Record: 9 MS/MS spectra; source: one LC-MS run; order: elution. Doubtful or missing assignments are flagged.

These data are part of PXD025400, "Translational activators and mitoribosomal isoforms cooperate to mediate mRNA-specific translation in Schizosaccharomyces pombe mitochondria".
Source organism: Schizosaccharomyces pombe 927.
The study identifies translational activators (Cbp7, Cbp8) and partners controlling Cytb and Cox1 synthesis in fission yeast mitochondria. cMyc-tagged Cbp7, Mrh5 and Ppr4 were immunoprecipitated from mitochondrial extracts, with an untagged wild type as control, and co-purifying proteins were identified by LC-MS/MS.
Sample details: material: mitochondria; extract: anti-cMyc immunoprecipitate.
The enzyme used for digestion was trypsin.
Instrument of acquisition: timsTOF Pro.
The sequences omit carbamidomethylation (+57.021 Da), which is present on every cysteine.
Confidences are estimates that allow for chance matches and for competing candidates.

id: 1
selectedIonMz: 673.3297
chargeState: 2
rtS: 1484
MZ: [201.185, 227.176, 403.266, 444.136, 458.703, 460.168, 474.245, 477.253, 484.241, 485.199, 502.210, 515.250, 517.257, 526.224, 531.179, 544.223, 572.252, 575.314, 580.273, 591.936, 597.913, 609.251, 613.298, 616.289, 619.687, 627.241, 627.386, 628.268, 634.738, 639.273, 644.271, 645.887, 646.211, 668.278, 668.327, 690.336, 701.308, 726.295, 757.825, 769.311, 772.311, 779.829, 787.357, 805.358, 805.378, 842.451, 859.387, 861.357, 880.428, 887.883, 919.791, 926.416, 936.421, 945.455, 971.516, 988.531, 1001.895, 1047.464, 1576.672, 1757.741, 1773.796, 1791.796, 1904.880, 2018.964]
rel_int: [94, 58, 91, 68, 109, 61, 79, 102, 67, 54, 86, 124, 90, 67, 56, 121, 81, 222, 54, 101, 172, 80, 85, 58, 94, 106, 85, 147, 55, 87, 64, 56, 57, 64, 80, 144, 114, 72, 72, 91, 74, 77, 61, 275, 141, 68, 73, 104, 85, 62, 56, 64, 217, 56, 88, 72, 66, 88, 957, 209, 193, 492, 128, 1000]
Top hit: none found
Observed mass: 1344.645 Da

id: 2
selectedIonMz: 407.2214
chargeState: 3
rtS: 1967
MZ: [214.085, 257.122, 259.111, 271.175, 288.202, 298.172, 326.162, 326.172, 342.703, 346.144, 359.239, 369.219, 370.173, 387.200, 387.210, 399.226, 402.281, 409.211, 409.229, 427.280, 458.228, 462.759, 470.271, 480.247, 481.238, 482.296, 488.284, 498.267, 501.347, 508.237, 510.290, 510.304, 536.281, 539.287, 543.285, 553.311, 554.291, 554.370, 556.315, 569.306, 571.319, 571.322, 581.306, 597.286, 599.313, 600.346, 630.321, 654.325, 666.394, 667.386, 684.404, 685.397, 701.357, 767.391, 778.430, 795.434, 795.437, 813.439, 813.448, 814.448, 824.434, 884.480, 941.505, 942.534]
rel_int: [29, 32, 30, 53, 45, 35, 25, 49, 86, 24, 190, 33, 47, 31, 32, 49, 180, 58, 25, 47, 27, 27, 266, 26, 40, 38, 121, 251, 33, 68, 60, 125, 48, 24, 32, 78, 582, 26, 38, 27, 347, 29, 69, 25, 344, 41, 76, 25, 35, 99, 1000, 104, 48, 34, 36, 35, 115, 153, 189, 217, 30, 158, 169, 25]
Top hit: IMQYITHVSK, probability 60%
Observed mass: 1218.642 Da
Identified fragments:
470.27: y4
571.32: y5 +T
684.40: y6 +I
342.70: y6 2+
553.31: y5-H2O
554.29: y5-NH3
666.39: y6-H2O
667.39: y6-NH3

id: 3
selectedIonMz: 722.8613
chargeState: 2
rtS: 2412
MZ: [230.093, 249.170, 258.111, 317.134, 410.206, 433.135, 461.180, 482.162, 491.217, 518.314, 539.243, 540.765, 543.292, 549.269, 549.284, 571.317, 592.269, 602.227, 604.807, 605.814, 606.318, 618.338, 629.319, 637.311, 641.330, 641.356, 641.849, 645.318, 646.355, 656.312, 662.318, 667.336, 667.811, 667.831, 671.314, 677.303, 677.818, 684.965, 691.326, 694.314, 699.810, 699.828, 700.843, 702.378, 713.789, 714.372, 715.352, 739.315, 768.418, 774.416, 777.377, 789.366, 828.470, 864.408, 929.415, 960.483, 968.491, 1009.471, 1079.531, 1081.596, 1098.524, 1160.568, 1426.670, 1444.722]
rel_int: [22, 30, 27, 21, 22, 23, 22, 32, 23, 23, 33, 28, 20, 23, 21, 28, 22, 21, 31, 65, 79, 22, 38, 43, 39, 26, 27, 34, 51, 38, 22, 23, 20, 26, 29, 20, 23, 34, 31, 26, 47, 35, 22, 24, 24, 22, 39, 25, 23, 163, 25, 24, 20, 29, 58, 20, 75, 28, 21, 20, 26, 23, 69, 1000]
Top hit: unassigned
Observed mass: 1443.708 Da

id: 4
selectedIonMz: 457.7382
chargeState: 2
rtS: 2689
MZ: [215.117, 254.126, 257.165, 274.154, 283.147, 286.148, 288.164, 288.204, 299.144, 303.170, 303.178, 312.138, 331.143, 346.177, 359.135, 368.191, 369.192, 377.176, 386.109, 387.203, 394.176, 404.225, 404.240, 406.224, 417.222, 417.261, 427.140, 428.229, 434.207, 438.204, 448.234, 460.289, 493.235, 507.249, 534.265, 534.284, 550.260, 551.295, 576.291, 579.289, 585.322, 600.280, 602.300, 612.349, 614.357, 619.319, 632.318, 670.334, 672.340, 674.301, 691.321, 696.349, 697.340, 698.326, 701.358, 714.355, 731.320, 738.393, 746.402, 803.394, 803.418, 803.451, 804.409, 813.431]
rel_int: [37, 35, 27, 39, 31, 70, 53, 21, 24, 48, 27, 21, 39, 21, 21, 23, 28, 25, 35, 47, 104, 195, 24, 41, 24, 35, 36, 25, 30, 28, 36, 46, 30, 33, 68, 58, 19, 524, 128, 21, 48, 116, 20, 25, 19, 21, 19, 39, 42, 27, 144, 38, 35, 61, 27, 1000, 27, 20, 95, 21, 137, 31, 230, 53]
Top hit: TVYFTAGR, probability 95%
Calculated mass: 913.4658 Da
Matched intensity: 47%
Observed mass: 913.462 Da
Identified fragments:
303.18: y3 +AGR
404.23: y4 +T
551.30: y5 +F
714.36: y6 +Y
813.43: y7 +V
215.12: y2-NH3
286.15: y3-NH3
387.20: y4-NH3
534.27: y5-NH3
696.35: y6-H2O
697.34: y6-NH3
346.18: b3-H2O

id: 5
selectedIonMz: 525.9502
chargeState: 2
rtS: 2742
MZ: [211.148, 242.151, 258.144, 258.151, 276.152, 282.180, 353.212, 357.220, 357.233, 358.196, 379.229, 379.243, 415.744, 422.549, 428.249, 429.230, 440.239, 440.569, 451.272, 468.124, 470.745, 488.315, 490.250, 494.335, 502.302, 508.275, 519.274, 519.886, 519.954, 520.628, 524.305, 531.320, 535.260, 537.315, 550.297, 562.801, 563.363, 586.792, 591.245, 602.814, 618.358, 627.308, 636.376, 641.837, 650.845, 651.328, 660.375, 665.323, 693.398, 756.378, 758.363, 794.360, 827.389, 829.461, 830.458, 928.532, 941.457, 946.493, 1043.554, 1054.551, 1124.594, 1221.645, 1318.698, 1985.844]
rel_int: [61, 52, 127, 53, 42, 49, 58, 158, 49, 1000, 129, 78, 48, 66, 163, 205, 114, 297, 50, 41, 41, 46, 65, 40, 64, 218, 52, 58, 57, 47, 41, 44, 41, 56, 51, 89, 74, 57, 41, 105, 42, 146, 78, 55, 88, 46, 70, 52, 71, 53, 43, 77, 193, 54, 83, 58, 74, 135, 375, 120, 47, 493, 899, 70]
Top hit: not identified
Observed mass: 1049.886 Da

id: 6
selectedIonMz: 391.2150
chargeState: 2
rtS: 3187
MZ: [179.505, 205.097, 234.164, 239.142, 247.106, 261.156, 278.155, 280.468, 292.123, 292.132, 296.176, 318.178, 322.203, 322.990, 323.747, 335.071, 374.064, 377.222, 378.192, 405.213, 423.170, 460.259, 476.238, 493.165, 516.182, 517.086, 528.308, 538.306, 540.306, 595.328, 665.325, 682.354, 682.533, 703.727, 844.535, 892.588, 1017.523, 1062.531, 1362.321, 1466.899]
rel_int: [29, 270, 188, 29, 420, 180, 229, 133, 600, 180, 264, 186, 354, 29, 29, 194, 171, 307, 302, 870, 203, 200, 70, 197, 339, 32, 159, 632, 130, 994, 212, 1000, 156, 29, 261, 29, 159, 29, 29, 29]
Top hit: VSGFLMK, probability 75%
Observed mass: 780.415 Da
Identified fragments:
278.16: y2 +MK
538.31: y4 +FL
595.33: y5 +G
682.35: y6 +S
665.33: y6-NH3
405.21: internal SGFL

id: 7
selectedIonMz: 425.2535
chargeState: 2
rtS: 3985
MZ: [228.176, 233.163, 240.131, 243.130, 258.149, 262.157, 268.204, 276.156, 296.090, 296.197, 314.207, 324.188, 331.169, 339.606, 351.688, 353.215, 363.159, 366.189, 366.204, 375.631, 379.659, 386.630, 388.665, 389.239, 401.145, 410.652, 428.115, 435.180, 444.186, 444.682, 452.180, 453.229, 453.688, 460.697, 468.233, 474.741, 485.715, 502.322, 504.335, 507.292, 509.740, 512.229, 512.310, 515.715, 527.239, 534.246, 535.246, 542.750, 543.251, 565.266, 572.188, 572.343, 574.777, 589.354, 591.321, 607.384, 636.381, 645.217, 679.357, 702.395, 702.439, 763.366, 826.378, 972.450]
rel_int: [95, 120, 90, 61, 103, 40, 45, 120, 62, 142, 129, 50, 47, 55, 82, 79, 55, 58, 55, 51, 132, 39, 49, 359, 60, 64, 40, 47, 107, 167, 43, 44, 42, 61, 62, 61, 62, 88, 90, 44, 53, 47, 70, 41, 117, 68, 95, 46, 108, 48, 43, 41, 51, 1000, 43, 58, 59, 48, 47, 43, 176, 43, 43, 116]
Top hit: FLSILEK, probability 90%
Calculated mass: 848.5008 Da
Matched intensity: 37%
Observed mass: 848.492 Da
Identified fragments:
276.16: y2 +EK
389.24: y3 +L
502.32: y4 +I
589.35: y5 +S
702.44: y6 +L
233.16: a2
296.20: internal LSI-H2O
314.21: internal LSI

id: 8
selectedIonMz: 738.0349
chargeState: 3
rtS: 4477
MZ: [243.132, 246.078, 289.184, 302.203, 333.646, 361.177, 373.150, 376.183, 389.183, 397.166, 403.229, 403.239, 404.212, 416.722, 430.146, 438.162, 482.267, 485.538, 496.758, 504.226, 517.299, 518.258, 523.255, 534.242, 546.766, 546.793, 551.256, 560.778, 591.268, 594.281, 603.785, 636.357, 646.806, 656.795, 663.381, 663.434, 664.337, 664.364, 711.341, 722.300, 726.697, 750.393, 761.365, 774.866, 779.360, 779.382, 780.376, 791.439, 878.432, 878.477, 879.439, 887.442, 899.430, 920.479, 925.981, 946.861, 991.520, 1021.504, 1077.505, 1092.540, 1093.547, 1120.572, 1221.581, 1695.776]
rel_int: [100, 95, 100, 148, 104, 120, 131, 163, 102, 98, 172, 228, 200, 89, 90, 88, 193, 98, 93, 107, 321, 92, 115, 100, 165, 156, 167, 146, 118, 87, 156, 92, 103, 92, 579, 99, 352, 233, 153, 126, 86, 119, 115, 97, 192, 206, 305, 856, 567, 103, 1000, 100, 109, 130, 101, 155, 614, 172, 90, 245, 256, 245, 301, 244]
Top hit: LGEHNIDVLEGNEQFINAAK at M+1, probability 90%
Calculated mass: 2210.0968 Da
Matched intensity: 47%
Observed mass: 2211.083 Da (M+1 peak)
Identified fragments:
289.18: y3 +AAK
403.23: y4 +N
663.38: y6 +FI
791.44: y7 +Q
920.48: y8 +E
551.26: b5
664.34: b6 +I
779.36: b7 +D
878.43: b8 +V
991.52: b9 +L
1120.57: b10 +E
560.78: b10 2+
774.87: b14 2+
1695.78: b15 +F
879.44: y16-NH3 2+
761.37: b7-H2O
243.13: internal LE
518.26: internal EQFI

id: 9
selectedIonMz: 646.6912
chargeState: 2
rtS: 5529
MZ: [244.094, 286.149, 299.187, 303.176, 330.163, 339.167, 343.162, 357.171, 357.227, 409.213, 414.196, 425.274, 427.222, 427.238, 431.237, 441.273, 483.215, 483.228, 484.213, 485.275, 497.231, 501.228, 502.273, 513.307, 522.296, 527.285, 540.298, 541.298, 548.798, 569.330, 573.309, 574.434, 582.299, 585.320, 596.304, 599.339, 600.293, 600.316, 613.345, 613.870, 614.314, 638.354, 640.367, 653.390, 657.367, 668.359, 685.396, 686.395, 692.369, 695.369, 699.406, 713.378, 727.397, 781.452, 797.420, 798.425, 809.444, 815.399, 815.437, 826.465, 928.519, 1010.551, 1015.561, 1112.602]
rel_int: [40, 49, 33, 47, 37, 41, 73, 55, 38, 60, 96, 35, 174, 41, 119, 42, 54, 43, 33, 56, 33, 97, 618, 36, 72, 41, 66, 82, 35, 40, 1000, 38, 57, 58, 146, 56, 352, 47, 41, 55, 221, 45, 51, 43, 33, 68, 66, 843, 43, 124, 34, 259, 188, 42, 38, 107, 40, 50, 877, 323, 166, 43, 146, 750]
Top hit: no peptide assigned
Observed mass: 1291.368 Da